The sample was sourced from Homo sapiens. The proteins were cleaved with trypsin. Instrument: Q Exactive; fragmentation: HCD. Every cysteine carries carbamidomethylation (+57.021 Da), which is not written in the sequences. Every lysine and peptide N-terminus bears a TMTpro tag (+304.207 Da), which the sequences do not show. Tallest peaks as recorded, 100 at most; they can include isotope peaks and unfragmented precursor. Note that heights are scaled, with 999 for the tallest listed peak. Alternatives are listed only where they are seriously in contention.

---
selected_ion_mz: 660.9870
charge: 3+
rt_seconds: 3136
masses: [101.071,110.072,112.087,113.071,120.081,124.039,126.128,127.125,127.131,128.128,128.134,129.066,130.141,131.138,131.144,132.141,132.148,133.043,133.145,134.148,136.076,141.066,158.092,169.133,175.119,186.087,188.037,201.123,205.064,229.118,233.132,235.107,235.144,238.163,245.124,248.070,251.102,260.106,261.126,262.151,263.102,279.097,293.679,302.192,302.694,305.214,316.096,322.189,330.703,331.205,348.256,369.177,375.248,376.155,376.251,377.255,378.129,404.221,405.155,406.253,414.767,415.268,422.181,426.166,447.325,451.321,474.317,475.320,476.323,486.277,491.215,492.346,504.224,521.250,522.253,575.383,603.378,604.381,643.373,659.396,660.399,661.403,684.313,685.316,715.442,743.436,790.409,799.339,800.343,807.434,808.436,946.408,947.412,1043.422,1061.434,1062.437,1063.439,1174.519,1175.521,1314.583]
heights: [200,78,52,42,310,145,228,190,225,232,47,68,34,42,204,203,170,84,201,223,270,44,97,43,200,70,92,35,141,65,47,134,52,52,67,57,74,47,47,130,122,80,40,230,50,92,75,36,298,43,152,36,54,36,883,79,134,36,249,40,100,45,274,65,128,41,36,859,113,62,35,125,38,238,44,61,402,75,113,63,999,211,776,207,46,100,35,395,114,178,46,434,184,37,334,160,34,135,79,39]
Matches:
1) AVQGM[Oxidation]LDFDYVCSR (prob. 99%)
PTMs: oxidation on M5 | Molecular formula: C79[13C]7H134N20[15N]2O27S2 | Calculated mass: 1979.9406 Da | Explained intensity: 78% | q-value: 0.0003 | From protein: ATP-citrate synthase (ACLY, P53396) | Organism: Homo sapiens | Precursor neutral mass: 1979.939 Da | Order taken from the database: G4-M5
Peak assignments: Q immonium at 101.071, R-NH3 immonium at 112.087, F immonium at 120.081, reporter at 126.128, reporter at 127.125, reporter at 127.131, reporter at 128.128, reporter at 128.134, reporter at 130.141, reporter at 131.138, reporter at 131.144, reporter at 132.141, reporter at 132.148, C(cam) immonium at 133.043, reporter at 133.145, reporter at 134.148, Y immonium at 136.076, y1-NH3+ at 158.092, y1+ at 175.119, int. QG at 186.087, int. LD-CO at 201.123, int. GM[Oxidation] at 205.064, int. LD at 229.118, int. DF-CO at 235.107, y2-NH3+ at 245.124, int. CS at 248.070, int. DY-CO at 251.102, int. VC at 260.106, y4++ at 261.126, y2+ at 262.151, int. DF at 263.102, int. DY at 279.097, whole tag at 305.214, a1+ at 348.256, int. M[Oxidation]LD at 376.155, b1+ at 376.251, b1+ isotope at 377.255, int. DFD at 378.129, y3-NH3+ at 405.155, y3+ at 422.181, int. FDY at 426.166, a2+ at 447.325, b2+ at 475.320, b2+ isotope at 476.323, int. LDFD at 491.215, y4-NH3+ at 504.224, y4+ at 521.250, y4+ isotope at 522.253, a3+ at 575.383, b3+ at 603.378, b3+ isotope at 604.381, b4-NH3+ at 643.373, y5+ at 684.313, y5+ isotope at 685.316, b5-CH4SO+ at 743.436, b5-NH3+ at 790.409, y6+ at 799.339, y6+ isotope at 800.343, b5+ at 807.434, b5+ isotope at 808.436, y7+ at 946.408, y7+ isotope at 947.412, y8-H2O+ at 1043.422, y8+ at 1061.434, y8+ isotope at 1062.437, y8+ 2nd isotope at 1063.439, y9+ at 1174.519, y9+ isotope at 1175.521, y11-CH4SO+ at 1314.583